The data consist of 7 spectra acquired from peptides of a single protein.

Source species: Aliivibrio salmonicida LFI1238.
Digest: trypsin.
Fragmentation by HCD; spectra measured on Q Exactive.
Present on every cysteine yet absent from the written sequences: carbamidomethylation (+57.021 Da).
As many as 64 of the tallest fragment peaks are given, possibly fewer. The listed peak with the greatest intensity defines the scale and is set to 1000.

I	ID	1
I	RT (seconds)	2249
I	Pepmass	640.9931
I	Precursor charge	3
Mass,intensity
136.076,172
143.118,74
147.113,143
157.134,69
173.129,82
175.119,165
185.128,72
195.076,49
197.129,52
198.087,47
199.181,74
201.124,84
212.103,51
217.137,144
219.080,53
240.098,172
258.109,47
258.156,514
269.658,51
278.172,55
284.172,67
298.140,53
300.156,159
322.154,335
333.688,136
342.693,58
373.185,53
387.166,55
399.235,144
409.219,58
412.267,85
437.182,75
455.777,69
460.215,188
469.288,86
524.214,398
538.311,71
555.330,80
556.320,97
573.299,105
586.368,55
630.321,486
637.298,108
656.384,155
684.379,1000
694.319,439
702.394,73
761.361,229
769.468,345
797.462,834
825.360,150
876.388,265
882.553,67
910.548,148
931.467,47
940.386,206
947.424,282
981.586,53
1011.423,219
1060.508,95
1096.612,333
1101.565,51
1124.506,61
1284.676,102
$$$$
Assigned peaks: b7 684.379 | b8 797.462 | y2-CH4SO 258.156 | y6-CH4SO 630.321 | y6 694.319 | y4 524.214 | a8 769.468 | y2 322.154 | b11 1096.612 | y9-CH4SO 947.424 | y8-CH4SO 876.388 | y7-CH4SO 761.361 | y9 1011.423 | y8 940.386 | y4-CH4SO 460.215 | y1 175.119 | int(LAD) 300.156 | a7 656.384 | y7 825.360 | b9 910.548 | b8(2+) 399.235 | b7-H2O(2+) 333.688 | y5 637.298 | y5-CH4SO 573.299 | b13 1284.676 | b6 556.320 | y10-CH4SO 1060.508 | b5 469.288 | b4 412.267 | int(IS) 201.124 | int(IS-CO) 173.129 | y3 437.182 | int(LA) 185.128 | b6-H2O 538.311 | int(LA-CO) 157.134 | b9(2+) 455.777 | a9 882.553 | y10 1124.506 | b7(2+) 342.693 | b10 981.586 | y3-CH4SO 373.185 | b6-H2O(2+) 269.658
Match: RVGVGSQILADMGISDM[+15.9949]R (secure)

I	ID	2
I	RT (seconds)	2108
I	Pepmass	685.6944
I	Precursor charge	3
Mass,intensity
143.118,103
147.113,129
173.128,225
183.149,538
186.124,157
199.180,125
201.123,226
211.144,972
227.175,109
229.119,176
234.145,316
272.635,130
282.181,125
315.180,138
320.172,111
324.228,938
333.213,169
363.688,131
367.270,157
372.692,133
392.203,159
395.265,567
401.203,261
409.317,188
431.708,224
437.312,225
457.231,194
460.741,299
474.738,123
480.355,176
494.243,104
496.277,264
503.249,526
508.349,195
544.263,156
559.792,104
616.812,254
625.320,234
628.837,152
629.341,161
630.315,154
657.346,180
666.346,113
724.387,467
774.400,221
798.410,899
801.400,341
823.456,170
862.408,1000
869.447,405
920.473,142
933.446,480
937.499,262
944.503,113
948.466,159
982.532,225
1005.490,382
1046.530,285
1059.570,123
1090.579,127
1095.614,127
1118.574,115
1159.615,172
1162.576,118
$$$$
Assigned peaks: b9(2+) 503.249 | y6 724.387 | b9 1005.490 | b7 801.400 | y2 234.145 | y8-NH3(2+) 460.741 | y4 496.277 | y8 937.499 | b7(2+) 401.203 | b11(2+) 616.812 | y5 625.320 | b3 457.231 | b5 657.346 | b3(2+) 229.119 | y7 823.456 | y3 333.213 | b7-H2O(2+) 392.203 | b8 948.466 | b4 544.263 | y8-NH3 920.473 | b6(2+) 372.692 | b6-H2O(2+) 363.688 | b4(2+) 272.635 | y1 147.113 | y10-NH3 1090.579 | b8(2+) 474.738 | b10 1118.574 | b12(2+) 666.346 | b2 320.172 | b9-H2O(2+) 494.243 | b10(2+) 559.792
Match: RYHSLSGFGLNVVEYVSK (secure)

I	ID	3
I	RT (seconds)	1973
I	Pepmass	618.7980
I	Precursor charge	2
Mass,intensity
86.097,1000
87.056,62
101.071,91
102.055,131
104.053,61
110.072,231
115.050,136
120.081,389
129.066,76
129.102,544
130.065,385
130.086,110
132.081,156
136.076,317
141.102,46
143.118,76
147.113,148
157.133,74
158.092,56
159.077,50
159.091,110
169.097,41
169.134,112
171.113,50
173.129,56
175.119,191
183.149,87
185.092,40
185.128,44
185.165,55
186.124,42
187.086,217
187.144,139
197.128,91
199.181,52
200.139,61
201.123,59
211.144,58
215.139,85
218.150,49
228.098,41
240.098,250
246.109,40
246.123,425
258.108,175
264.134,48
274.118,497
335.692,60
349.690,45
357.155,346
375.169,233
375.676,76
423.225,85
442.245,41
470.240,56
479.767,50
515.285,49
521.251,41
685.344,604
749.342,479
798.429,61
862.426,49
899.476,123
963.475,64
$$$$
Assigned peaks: imm(L/I) 86.097 | y6-CH4SO 685.344 | b2 274.118 | y6 749.342 | a2 246.123 | b3-H2O 357.155 | b3 375.169 | y1 175.119 | y8-CH4SO 899.476 | imm(W) 159.091 | imm(Q) 101.071 | y8 963.475 | y7-CH4SO 798.429 | imm(M) 104.053 | y1-NH3 158.092 | b4-H2O 470.240 | y7 862.426 | y4 521.251
Match: SWTLPMAM[+15.9949]QR (probable); or SWTLPM[+15.9949]AMQR (outside chance)
The site of the modification is ambiguous.

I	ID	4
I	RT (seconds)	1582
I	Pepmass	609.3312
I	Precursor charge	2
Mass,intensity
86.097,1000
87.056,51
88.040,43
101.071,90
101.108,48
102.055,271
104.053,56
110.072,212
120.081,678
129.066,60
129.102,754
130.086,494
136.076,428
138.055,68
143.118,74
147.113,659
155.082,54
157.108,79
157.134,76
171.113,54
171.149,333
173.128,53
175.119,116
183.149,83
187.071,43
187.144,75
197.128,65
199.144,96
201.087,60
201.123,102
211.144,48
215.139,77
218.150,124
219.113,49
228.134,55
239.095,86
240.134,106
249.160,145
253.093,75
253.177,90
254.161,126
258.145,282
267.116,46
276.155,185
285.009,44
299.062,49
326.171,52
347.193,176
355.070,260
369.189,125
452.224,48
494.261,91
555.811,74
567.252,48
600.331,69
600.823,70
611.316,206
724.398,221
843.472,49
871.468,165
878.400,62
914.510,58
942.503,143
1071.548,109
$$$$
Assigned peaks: imm(L/I) 86.097 | y1-H2O 129.102 | imm(F) 120.081 | y1 147.113 | y1-NH3 130.086 | y2-H2O 258.145 | imm(E) 102.055 | b6 724.398 | b5 611.316 | y2 276.155 | y3 347.193 | b7 871.468 | b8 942.503 | b2 254.161 | b3 369.189 | b9 1071.548 | y4 494.261 | precursor-NH3(2+) 600.823 | precursor-H2O(2+) 600.331 | int(AE) 201.087 | a8 914.510 | int(PDL) 326.171 | int(FA) 219.113 | a7 843.472 | imm(K) 101.108 | imm(D) 88.040
Match: RPDLEIFAEK (secure)

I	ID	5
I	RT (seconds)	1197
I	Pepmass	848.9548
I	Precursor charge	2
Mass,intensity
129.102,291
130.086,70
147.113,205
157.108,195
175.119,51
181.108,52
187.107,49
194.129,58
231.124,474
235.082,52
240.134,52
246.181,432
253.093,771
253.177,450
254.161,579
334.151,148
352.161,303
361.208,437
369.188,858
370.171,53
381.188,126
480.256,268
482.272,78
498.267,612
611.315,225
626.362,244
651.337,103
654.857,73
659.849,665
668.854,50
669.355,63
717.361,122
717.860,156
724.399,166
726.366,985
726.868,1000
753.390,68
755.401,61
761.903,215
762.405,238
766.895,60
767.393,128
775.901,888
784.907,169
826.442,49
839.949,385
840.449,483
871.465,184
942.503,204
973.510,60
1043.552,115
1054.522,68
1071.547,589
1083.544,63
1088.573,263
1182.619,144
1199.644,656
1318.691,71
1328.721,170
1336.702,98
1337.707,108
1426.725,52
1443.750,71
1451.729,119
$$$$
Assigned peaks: b12(2+) iso1 726.868 | b12(2+) 726.366 | b13(2+) 775.901 | b3 369.188 | int(HD) 253.093 | b11-H2O(2+) 659.849 | b10 1199.644 | y4 498.267 | b9 1071.547 | b2 254.161 | precursor-NH3(2+) 840.449 | y3 361.208 | y2 246.181 | precursor-H2O(2+) 839.949 | b3-NH3 352.161 | y1-H2O 129.102 | y4-H2O 480.256 | y5 626.362 | y13-H2O(2+) iso1 762.405 | b5 611.315 | y13-H2O(2+) 761.903 | y1 147.113 | b8 942.503 | b7 871.465 | y11 1328.721 | b6 724.399 | b12-NH3(2+) 717.860 | b10-NH3 1182.619 | b13-NH3(2+) 767.393 | int(KHD) 381.188 | b12-H2O(2+) 717.361 | b12 1451.729 | a9 1043.552 | b11 iso1 1337.707 | b11 1336.702 | b4 482.272 | y12 1443.750 | b11-H2O 1318.691 | y1-NH3 130.086 | b9-NH3 1054.522 | b11(2+) iso1 669.355 | y6 755.401 | y8 973.510 | b13-H2O(2+) 766.895 | y12-NH3 1426.725 | b11(2+) 668.854 | y7 826.442
Match: RPDLEIFAEKHDVK (secure)

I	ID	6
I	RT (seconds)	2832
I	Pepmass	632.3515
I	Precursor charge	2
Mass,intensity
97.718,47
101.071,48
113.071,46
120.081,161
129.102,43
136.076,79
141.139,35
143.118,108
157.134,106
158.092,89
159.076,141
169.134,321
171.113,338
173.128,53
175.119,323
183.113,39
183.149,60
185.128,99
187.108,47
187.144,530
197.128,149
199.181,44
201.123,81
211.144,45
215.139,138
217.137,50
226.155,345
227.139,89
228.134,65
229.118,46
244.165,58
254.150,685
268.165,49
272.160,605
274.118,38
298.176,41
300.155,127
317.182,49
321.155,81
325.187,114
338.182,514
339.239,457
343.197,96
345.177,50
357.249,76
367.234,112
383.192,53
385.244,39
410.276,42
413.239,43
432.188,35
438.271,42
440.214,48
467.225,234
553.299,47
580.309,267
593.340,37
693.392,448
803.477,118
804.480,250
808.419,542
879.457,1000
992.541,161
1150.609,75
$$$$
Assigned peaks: y7 879.457 | b3-H2O 254.150 | b3 272.160 | y6 808.419 | int(TI-CO) 187.144 | y2 338.182 | y5 693.392 | b2 171.113 | y1 175.119 | y4 580.309 | y3 467.225 | y8 992.541 | int(TI-H2O) 197.128 | int(GT) 159.076 | int(TI) 215.139 | int(IAD) 300.155 | b4-H2O 367.234 | a2 143.118 | int(IA-CO) 157.134 | int(IA) 185.128 | int(GTIA) 343.197 | y1-NH3 158.092 | int(DL-CO) 201.123 | y2-NH3 321.155 | imm(Y) 136.076 | a4 357.249 | y10 1150.609 | a3 244.165 | b6-H2O 553.299 | int(DL) 229.118 | int(IADL) 413.239 | b5-H2O 438.271 | b4 385.244
Match: LGTIADLIEYR (secure)

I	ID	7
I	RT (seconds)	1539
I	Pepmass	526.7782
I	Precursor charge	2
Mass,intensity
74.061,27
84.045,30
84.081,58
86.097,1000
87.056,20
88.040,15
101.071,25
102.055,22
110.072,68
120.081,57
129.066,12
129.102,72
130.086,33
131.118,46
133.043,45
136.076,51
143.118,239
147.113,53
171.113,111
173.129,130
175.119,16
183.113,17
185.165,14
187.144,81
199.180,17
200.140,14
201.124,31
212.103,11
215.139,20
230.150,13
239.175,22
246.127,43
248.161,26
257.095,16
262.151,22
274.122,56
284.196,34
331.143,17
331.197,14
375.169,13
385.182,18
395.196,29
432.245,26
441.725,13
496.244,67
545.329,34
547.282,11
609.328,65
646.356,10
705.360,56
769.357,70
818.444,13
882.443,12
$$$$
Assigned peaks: imm(L/I) 86.097 | a2 143.118 | b2 171.113 | int(LT-CO) 187.144 | y1-H2O 129.102 | y6 769.357 | y4 496.244 | y5 609.328 | imm(K-NH3) 84.081 | y6-CH4SO 705.360 | int(IC) 274.122 | y1 147.113 | imm(C(cam)) 133.043 | int(IC-CO) 246.127 | b3 284.196 | y5-CH4SO 545.329 | y1-NH3 130.086 | y3 395.196 | imm(T) 74.061 | y4-CH4SO 432.245 | y2 248.161 | int(LT) 215.139 | y6(2+) 385.182 | y3-CH4SO 331.197 | y7-CH4SO 818.444 | y7(2+) 441.725 | y2-H2O 230.150 | int(CLT) 375.169 | y7 882.443
Match: GLICLTM[+15.9949]TK (secure)

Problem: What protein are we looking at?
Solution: 3,4-dihydroxy-2-butanone 4-phosphate synthase (ribBA, B6EI98).

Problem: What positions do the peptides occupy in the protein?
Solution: GLICLTMTK (54-62), RPDLEIFAEK (175-184), RPDLEIFAEKHDVK (175-188), LGTIADLIEYR (189-199), SWTLPMAMQR (271-280), RVGVGSQILADMGISDMR (327-344), RYHSLSGFGLNVVEYVSK (352-369).

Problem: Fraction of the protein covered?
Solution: covered=80; length=369 residues; coverage=22%